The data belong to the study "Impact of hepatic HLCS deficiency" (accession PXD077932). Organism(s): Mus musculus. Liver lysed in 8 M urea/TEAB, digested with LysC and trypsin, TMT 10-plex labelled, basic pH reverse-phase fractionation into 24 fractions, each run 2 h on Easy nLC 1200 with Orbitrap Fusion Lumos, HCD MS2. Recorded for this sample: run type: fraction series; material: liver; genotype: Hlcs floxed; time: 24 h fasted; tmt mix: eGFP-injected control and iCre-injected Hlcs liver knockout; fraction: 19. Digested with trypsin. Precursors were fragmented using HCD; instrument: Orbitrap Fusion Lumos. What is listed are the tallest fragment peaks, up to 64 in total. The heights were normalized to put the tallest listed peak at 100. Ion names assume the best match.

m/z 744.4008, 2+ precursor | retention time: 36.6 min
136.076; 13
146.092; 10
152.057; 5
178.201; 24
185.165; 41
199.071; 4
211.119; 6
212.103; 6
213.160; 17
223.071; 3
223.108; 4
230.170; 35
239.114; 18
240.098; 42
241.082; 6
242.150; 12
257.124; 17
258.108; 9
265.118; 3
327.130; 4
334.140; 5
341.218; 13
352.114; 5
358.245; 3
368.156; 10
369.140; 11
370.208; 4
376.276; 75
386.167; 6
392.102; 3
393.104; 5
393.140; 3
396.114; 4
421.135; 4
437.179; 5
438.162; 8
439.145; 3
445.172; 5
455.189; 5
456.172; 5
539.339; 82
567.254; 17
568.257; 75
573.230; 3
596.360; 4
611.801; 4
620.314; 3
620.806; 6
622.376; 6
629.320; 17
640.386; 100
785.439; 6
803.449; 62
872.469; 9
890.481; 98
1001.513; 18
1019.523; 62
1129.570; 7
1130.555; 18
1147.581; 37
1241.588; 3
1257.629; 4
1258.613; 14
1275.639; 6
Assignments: imm Y 136.076; a2 185.165; b2 213.160; cleaved tag 230.170; internal QE-H2O 240.098; internal IQ 242.150; internal QQ 257.124; internal QE 258.108; internal YT 265.118; b3 341.218; internal QQE-H2O 368.156; internal IQQ 370.208; y1 376.276; internal QQE 386.167; y2 539.339; y3-H2O 622.376; y8-H2O++ 629.320; y3 640.386; y4-H2O 785.439; y4 803.449; y5-H2O 872.469; y5 890.481; y6-H2O 1001.513; y6 1019.523; y7-H2O 1129.570; y7-NH3 1130.555; y7 1147.581; y8-H2O 1257.629; y8-NH3 1258.613; y8 1275.639
Call: VIQQESYTYK[TMT6plex]
Reliability: 0.99
Modified residues: a TMT 6/10/11-plex tag on K10; Theoretical neutral mass: 1486.7870 Da; Precursor mass error: -0.0 ppm; Intensity explained: 75%; Bond coverage: 8 of 9; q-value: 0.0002; Protein match: Eukaryotic translation initiation factor 3 subunit E (Eif3e, P60229); Position in protein: 280-289; Organism: Mus musculus; Observed mass: 1486.787 Da